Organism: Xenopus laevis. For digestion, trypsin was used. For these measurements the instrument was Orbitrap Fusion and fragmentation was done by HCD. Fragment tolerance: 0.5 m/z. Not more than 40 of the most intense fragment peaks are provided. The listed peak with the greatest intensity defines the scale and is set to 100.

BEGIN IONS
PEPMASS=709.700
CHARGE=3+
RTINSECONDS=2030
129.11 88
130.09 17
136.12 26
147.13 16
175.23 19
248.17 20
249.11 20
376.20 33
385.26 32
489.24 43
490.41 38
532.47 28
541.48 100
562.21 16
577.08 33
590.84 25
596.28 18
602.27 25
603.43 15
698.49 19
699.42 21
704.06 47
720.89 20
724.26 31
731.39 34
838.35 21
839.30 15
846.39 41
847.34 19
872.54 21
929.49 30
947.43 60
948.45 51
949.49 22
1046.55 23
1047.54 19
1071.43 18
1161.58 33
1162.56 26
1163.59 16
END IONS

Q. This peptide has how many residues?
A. The peptide is 20 residues long.

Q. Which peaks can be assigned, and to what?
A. [(175.23, "y(1)"), (376.20, "y(4)"), (385.26, "b(3)"), (489.24, "y(5)"), (532.47, "b(10)-H2O++"), (541.48, "b(10)++"), (590.84, "b(11)++"), (596.28, "b(5)"), (602.27, "y(6)"), (704.06, "parent-H2O+++"), (724.26, "b(6)"), (731.39, "y(7)"), (838.35, "b(8)"), (846.39, "y(8)"), (847.34, "y(8) 13C"), (929.49, "y(18)++"), (947.43, "y(9)"), (1046.55, "y(10)"), (1047.54, "y(10) 13C"), (1161.58, "y(11)"), (1162.56, "y(11) 13C")]

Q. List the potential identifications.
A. IRDPNQGGKDVTDEILSGGR - almost certain, 99%

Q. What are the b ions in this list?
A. b3, b5, b6, b8, b10 and b11.